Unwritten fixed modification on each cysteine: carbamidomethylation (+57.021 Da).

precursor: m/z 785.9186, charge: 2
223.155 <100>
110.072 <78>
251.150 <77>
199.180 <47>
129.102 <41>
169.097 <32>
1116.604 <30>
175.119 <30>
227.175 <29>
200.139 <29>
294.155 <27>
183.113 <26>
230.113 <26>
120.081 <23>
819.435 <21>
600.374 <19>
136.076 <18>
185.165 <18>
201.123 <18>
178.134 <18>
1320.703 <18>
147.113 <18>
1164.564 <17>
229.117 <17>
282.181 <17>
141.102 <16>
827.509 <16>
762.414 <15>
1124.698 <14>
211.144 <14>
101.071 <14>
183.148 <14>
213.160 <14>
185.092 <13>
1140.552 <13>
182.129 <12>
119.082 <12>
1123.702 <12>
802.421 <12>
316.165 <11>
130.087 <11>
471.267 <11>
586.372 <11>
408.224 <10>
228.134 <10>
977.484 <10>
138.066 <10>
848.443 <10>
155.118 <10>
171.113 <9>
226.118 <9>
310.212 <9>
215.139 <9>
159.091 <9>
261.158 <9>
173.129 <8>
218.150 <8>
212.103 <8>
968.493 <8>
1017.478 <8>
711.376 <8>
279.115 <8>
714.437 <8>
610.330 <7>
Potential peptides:
1. HLPAIAAWINEHAK (90%)
Modified residues: none; Monoisotopic mass: 1569.8416 Da; Error: -12.1 ppm; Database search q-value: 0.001; Source protein: Obg-like ATPase 1 (NCU02044, Q7SF34); Protein's organism: Neurospora crassa; Neutral mass: 1569.823 Da; Order not fixed by the main ion series: H1-L2, P3-A6, A7-W8, I9-H12
Ion assignments:
m/z 147.113: y1
m/z 218.150: y2
m/z 711.376: y6
m/z 968.493: y8
m/z 1320.703: y12
m/z 251.150: b2
m/z 129.102: y1-H2O
m/z 130.087: y1-NH3
m/z 200.139: y2-H2O
m/z 201.123: y2-NH3
m/z 223.155: a2
m/z 282.181: internal LPA
m/z 610.330: internal PAIAAW
m/z 110.072: imm. H
m/z 159.091: imm. W

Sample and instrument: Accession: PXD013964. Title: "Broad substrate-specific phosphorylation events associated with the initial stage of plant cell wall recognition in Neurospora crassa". The sample under study is from Neurospora crassa. Recorded for this sample: strain: FGSC 2489; genotype: wild type; medium: Vogel's salts, pre-grown on 2% sucrose; treatment: glucomannodextrins; dose: 2 mM; time: 2 minute. Proteins were digested with trypsin. MS used: Q Exactive.